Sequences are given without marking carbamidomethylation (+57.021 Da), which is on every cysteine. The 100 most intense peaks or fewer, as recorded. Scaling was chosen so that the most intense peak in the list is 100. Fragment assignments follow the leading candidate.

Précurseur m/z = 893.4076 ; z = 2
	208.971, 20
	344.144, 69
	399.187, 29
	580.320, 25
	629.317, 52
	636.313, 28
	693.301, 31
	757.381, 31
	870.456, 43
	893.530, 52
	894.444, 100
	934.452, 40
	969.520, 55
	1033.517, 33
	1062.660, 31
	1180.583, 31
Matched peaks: b_3 = 344.144, y_5 = 693.301, y_7-CH4SO = 870.456, y_7 = 934.452, y_8-CH4SO = 969.520, y_8 = 1033.517, y_9 = 1180.583
Top hit: IDDMMFVLQGQWM[+15.9949]R, probable
Monoisotopic mass: 1784.8048 Da | Precursor error: -2.3 ppm | Explained intensity: 45% | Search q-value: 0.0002 | Protein: Cytochrome b-c1 complex subunit 1, mitochondrial (UQCRC1, P31930) | Taxon: Homo sapiens | Order not shown by the fragments: I1-D3, L8-Q9, G10-R14

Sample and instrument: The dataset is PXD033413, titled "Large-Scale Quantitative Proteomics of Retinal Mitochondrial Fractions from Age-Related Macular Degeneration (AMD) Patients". Sample from Homo sapiens. Experimental condition: material: retinal pigment epithelium, organelle-enriched fraction; clinical group: early AMD (Minnesota Grading System stage 2). Protease for the digest: trypsin. Instrument used: Orbitrap Fusion Lumos.